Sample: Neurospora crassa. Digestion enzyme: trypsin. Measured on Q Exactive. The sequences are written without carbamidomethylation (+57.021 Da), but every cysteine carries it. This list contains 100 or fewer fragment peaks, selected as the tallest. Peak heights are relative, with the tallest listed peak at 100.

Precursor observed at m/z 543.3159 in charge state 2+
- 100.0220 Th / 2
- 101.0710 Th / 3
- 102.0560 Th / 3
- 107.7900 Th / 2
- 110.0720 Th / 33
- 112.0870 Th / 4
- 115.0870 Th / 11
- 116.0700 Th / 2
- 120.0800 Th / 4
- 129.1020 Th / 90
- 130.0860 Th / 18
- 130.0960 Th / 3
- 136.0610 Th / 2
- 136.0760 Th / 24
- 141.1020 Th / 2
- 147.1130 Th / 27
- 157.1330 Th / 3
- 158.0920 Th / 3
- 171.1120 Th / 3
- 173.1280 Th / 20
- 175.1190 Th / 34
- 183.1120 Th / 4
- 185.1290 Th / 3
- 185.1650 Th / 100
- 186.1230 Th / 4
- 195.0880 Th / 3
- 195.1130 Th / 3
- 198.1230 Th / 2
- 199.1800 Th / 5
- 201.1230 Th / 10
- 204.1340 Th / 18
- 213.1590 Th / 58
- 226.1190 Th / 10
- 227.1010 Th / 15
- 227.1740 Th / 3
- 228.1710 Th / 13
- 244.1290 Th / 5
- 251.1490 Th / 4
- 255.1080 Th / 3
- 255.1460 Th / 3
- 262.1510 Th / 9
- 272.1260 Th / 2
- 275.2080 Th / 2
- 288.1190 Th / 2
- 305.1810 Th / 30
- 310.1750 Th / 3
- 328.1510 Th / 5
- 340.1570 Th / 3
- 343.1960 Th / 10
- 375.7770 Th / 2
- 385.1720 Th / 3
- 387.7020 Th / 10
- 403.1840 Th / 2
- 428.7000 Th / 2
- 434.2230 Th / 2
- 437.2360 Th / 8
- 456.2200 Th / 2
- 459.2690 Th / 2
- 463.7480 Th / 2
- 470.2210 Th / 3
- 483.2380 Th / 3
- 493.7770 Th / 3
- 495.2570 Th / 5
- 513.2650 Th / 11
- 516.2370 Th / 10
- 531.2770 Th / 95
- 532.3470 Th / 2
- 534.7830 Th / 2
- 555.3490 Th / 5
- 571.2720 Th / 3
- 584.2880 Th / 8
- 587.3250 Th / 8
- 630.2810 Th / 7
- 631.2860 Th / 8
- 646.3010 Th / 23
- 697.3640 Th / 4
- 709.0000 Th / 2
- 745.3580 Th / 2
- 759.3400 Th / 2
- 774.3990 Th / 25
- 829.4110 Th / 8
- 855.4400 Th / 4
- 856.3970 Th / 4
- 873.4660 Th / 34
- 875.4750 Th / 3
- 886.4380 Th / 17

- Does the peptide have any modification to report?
  No reportable modification.

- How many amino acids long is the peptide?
  A total of 10 residues.

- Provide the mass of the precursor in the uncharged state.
  It comes to 1084.617 Da, via (m/z − 1.00728) × 2.

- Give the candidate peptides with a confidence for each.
  VIVKDPETGK (0.99)

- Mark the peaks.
  147.1130 → y1
204.1340 → y2
305.1810 → y3
434.2230 → y4
531.2770 → y5
646.3010 → y6
774.3990 → y7
387.7020 → y7(2+)
873.4660 → y8
437.2360 → y8(2+)
493.7770 → y9(2+)
213.1590 → b2
555.3490 → b5
129.1020 → y1-H2O
130.0860 → y1-NH3
186.1230 → y2-H2O
513.2650 → y5-H2O
185.1650 → a2
227.1010 → internal PE
228.1710 → internal VK
244.1290 → internal KD
288.1190 → internal ETG
328.1510 → internal PET
343.1960 → internal VKD
385.1720 → internal PETG
470.2210 → internal KDPE
102.0560 → immonium E

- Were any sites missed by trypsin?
  1 left uncut: after K4.

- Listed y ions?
  y1, y2, y3, y4, y5, y6, y7, y8 and y9.